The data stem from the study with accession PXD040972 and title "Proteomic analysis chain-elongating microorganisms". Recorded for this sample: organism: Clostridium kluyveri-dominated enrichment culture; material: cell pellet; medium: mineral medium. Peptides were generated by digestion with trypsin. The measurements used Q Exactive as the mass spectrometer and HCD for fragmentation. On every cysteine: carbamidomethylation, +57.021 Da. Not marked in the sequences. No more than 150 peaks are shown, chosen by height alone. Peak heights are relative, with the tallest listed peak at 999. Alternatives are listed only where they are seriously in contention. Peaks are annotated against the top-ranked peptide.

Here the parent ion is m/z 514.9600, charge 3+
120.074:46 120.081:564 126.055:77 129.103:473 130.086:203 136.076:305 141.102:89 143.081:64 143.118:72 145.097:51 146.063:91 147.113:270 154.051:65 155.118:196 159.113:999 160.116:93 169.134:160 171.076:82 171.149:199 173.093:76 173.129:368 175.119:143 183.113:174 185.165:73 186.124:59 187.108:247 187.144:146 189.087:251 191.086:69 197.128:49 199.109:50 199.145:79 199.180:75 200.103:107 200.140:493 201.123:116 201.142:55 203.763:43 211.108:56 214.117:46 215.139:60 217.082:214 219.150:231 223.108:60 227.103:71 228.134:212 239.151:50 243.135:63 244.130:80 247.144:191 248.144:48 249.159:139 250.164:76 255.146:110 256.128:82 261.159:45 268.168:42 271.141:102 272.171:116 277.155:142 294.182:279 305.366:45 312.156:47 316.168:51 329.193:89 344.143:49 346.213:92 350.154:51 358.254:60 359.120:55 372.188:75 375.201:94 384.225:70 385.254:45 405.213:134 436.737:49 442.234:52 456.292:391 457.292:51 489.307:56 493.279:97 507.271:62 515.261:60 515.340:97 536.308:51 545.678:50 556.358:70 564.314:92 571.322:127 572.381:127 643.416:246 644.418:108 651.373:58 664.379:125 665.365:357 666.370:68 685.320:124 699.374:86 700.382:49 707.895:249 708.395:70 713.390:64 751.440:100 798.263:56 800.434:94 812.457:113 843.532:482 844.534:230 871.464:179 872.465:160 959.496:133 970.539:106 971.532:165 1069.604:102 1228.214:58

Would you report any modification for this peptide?
Negative.

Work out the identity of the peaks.
y1 = 147.113 | y5 = 489.307 | y7 = 713.390 | y8 = 800.434 | y9 = 871.464 | y10 = 970.539 | y11 = 1069.604 | b2 = 228.134 | b3 = 375.201 | y1-H2O = 129.103 | y1-NH3 = 130.086 | y2-NH3 = 201.123 | b2-NH3 = 211.108 | b8-H2O = 812.457 | a2 = 200.140 | imm(F) = 120.081 | a2 isotope = 201.142 | y9 isotope = 872.465

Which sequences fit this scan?
NLFVVVASSHGTLAK, 99%

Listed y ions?
y1, y5, y7, y8, y9, y10 and y11.

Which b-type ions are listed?
b2 and b3.

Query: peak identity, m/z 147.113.
The signal at m/z 147.113 is annotated y1: the last residue (K), charge 1+.

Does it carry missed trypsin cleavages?
No.